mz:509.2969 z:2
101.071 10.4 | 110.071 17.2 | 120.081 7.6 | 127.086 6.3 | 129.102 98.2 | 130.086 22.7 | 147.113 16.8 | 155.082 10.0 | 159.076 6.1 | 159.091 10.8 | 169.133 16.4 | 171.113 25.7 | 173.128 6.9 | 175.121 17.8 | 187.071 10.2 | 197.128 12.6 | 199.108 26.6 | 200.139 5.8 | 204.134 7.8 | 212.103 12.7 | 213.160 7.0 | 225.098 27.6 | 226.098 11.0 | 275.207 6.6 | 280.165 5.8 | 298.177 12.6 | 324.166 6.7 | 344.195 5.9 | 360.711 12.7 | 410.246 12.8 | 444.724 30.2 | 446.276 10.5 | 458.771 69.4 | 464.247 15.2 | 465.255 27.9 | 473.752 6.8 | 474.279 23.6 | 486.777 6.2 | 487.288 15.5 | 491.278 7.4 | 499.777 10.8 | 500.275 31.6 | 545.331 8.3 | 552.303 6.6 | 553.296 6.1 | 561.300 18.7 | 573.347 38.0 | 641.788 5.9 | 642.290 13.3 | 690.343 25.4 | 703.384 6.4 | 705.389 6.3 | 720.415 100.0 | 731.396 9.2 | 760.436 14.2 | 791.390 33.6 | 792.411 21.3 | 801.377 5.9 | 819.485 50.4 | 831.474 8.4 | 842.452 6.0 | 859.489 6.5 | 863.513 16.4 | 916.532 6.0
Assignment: TPVFVNKGR [99%]
Modifications: none | Chemical formula: C46H76N14O12 | Calculated monoisotopic mass: 1016.5767 Da | Precursor error: +2.5 ppm | Explained intensity: 37% | Backbone bonds with an ion: 6 of 8 | Protein match: exo-alpha-sialidase (Amuc_1547, B2ULI1) | Position in protein: 156-164
Explained peaks: y6 (720.415), y8(2+) (458.771), y7 (819.485), y5 (573.347), b2 (199.108), a2 (171.113), y4 (474.279), y1 (175.121), y7(2+) (410.246), y6(2+) (360.711), b3 (298.177), imm F (120.081), y6-17 (703.384), y8 (916.532), internal PVF (344.195), b3-18 (280.165)

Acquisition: Taxonomy: Akkermansia muciniphila ATCC BAA-835. Recorded for this sample: strain: MucT (ATCC BAA-835); material: cells; medium: basal medium; treatment: vehicle control; time: 12 h. Cleavage enzyme: trypsin. The instrument was Orbitrap Exploris 480, and the fragmentation method was HCD.